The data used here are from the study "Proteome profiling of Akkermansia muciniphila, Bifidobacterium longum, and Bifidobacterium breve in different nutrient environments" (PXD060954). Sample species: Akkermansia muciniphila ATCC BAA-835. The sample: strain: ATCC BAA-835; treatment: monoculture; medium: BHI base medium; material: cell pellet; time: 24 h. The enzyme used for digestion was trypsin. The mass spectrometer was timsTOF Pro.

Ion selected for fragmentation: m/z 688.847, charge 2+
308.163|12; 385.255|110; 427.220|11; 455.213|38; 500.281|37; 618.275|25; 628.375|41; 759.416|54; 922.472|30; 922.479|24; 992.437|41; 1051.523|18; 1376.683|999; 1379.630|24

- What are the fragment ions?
  b3-H2O (308.163) | y3 (385.255) | a4 (427.220) | b4 (455.213) | y4 (500.281) | b5 (618.275) | y5 (628.375) | y6 (759.416) | y7 (922.479) | b8 (992.437) | y8 (1051.523) | precursor (1376.683)

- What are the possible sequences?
  (pyro)-QTLEYMKDPIR
How sure: confident, 99%
Other candidates: none